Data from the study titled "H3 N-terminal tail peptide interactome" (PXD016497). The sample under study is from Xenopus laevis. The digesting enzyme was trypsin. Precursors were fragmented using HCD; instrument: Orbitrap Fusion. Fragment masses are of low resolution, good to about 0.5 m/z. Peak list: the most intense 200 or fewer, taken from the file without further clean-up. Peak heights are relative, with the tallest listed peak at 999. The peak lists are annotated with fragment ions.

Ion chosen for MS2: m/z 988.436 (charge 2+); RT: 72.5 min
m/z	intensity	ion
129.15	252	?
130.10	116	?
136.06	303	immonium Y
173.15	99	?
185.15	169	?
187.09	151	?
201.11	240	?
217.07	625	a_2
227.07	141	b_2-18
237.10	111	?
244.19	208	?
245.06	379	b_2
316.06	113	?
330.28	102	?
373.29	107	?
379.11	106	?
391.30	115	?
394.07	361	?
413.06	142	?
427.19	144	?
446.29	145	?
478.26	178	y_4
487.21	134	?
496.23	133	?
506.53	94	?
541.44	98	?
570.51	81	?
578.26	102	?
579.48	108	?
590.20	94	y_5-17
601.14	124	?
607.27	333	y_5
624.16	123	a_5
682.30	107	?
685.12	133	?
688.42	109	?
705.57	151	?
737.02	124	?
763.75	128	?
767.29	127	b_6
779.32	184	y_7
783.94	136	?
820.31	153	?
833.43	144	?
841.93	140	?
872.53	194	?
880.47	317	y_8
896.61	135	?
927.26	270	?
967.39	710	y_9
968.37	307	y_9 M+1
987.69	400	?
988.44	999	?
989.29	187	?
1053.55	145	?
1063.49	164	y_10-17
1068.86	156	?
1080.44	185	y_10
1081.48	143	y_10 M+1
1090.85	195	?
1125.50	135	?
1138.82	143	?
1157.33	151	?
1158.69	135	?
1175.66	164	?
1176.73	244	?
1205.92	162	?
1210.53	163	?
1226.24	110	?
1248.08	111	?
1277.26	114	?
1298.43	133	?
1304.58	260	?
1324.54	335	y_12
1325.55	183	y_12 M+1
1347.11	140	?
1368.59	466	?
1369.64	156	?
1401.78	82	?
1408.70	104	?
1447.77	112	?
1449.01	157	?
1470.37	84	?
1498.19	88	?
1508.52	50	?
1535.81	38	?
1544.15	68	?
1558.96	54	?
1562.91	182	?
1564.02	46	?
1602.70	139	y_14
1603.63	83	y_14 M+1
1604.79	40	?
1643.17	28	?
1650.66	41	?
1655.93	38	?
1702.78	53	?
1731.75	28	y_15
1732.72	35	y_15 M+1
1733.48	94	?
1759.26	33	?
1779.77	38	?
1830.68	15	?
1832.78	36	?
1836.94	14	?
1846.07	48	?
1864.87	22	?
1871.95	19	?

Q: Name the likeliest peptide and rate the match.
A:
1. MLEDYDEISTGDEGVFR | confident

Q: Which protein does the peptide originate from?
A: Cullin-9 (XELAEV_18026429mg, A0A974HIR8), residues 392 to 408 (not unique: other genes encoding it, 1).

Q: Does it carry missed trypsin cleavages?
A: None.

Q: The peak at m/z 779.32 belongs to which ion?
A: Identity of m/z 779.32: y_7 - the last 7 residues (GDEGVFR), charge 1+.